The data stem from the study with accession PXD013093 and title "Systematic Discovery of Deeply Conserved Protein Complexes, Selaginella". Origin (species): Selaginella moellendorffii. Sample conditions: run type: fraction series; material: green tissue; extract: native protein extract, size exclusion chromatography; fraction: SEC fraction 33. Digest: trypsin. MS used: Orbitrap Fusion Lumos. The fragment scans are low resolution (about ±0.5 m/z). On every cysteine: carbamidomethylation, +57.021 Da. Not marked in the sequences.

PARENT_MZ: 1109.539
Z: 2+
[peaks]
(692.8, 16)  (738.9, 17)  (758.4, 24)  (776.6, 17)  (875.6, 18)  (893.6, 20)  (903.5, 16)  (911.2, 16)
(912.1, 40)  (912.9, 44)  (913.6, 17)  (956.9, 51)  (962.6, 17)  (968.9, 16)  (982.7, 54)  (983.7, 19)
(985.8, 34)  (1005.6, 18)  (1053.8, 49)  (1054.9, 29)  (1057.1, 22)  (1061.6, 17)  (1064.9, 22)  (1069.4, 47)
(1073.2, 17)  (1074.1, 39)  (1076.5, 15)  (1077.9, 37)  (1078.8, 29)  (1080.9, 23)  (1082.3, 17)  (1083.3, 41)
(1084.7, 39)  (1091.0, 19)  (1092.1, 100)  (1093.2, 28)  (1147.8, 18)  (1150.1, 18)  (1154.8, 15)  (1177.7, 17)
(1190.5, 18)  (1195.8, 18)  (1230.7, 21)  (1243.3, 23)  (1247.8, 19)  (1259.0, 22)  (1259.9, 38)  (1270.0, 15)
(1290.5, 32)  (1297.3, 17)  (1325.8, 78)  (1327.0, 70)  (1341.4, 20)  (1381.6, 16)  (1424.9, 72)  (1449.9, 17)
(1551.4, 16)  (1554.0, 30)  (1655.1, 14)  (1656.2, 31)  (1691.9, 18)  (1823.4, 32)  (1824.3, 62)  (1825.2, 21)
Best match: FTM[Oxidation]PATEVGNTAANSISSYIK (confidence 99%)
Modifications: oxidation on M3; Elemental formula: C96H152N24O34S; Calculated monoisotopic mass: 2217.0623 Da; Bond coverage: 9 of 20; Order not shown by the fragments: F1-T2, P4-A5, G9-N10, A13-K21
Peaks accounted for:
ion	m/z
b8-H2O+	875.6
b8+	893.6
y18++	912.1
y9+	982.7
y9+ iso1	983.7
y19++	985.8
y10+	1053.8
y10+ iso1	1054.9
b11-H2O+	1147.8
y11+	1154.8
y13+	1325.8
y13+ iso1	1327.0
y14+	1424.9
y15+	1554.0
y16+	1655.1
b17-NH3+	1691.9